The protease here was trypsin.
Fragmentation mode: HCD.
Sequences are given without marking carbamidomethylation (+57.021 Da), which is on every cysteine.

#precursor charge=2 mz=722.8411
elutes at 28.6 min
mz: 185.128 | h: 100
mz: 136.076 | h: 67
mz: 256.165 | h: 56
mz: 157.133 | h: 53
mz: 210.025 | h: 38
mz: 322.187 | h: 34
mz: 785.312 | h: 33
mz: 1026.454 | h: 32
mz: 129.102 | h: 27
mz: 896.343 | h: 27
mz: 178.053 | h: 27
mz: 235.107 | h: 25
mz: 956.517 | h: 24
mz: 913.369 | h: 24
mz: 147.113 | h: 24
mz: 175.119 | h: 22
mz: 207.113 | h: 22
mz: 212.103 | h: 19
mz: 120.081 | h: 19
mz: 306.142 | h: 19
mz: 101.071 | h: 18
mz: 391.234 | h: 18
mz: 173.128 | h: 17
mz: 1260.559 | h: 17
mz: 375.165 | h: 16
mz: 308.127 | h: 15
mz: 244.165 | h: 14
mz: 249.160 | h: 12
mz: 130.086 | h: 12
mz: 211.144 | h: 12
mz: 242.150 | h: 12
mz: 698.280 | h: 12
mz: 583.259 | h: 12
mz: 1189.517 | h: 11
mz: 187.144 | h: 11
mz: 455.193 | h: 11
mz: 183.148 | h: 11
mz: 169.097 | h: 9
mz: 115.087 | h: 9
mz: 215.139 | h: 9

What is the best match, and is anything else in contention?
* IAAYLQSDQ(deam)FCK, 99%

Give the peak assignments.
immonium Q 101.071
immonium F 120.081
y1-18 129.102
y1-17 130.086
immonium Y 136.076
y1 147.113
a2 157.133
b2 185.128
internal AY-28 207.113
internal AY 235.107
internal LQ 242.150
b3 256.165
internal AAY 306.142
y4 583.259
y5 698.280
y6 785.312
y7-17 896.343
y7 913.369
y8 1026.454
y9 1189.517
y10 1260.559

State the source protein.
Glutathione S-transferase Mu 3 (GSTM3, P21266), residues 198 to 209.

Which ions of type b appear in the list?
b2 and b3.

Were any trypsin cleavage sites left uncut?
There are none.

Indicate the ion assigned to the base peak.
m/z 185.128 = b2; the first 2 residues (IA), charge 1+.